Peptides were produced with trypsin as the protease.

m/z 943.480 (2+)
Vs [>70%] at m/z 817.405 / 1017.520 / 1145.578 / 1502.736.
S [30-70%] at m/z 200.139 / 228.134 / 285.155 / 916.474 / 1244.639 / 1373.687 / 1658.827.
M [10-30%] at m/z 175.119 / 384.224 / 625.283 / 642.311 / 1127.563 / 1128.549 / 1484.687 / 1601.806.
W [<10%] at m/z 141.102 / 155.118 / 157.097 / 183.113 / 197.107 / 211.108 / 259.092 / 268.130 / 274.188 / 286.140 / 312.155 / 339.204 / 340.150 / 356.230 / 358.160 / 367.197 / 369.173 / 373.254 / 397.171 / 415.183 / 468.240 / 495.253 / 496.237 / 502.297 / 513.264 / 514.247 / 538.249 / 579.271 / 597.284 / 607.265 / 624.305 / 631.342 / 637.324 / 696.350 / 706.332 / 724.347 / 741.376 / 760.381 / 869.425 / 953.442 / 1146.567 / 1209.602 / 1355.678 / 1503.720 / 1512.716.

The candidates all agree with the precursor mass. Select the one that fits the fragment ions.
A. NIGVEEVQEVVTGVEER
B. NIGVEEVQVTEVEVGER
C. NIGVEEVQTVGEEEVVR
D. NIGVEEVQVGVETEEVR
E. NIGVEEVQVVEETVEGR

Best fit: C

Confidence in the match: confident, 99%
Labelled peaks:
- 175.119: y1+
- 274.188: y2+
- 373.254: y3+
- 502.297: y4+
- 631.342: y5+
- 760.381: y6+
- 817.405: y7+
- 916.474: y8+
- 1017.520: y9+
- 1145.578: y10+
- 1244.639: y11+
- 1373.687: y12+
- 1502.736: y13+
- 1601.806: y14+
- 1658.827: y15+
- 228.134: b2+
- 285.155: b3+
- 384.224: b4+
- 513.264: b5+
- 642.311: b6+
- 741.376: b7+
- 869.425: b8+
- 356.230: y3-NH3+
- 1127.563: y10-H2O+
- 1128.549: y10-NH3+
- 1355.678: y12-H2O+
- 211.108: b2-NH3+
- 268.130: b3-NH3+
- 367.197: b4-NH3+
- 495.253: b5-H2O+
- 496.237: b5-NH3+
- 624.305: b6-H2O+
- 625.283: b6-NH3+
- 724.347: b7-NH3+
- 200.139: a2+
- 157.097: int GV
- 259.092: int EE
- 286.140: int GVE
- 340.150: int VEE-H2O
- 358.160: int VEE
- 415.183: int GVEE